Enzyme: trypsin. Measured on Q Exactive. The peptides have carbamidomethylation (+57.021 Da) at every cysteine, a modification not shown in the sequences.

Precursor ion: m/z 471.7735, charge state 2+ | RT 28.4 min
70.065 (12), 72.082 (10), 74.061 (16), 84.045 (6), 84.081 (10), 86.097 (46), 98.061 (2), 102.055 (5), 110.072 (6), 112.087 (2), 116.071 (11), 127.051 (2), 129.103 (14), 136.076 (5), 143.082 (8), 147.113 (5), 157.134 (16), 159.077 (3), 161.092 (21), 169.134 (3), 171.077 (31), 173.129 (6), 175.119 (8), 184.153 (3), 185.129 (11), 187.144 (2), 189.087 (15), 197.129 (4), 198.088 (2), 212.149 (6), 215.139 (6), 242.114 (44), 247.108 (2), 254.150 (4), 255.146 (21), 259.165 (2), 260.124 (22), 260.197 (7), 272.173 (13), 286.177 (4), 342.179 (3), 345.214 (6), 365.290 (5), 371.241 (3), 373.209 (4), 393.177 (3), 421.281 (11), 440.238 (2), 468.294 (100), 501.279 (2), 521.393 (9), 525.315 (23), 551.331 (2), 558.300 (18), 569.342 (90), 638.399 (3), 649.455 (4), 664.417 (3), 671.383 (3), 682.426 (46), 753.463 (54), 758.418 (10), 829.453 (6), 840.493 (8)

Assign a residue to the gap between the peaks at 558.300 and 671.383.
Observed 113.083, residue mass 113.084, matched to leucine or isoleucine (L/I).

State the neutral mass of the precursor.
941.532 Da, obtained as 2 × (m/z − 1.00728).

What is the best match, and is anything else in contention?
IASLGAAPSR (0.90)

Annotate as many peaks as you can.
y1 at 175.119, y5 at 501.279, y6 at 558.300, y7 at 671.383, y8 at 758.418, y9 at 829.453, b2 at 185.129, y3-NH3 at 342.179, b3-H2O at 254.150, a2 at 157.134, immonium P at 70.065, immonium L/I at 86.097, immonium R-NH3 at 112.087
Likely co-fragmented peptide: TSAITPVPR (2+, m/z 471.28): b2 at 189.087, b3 at 260.124, y2 at 272.173, y3 at 371.241, b4 at 373.209, y4 at 468.294, y5 at 569.342, y6 at 682.426, y7 at 753.463, y8 at 840.493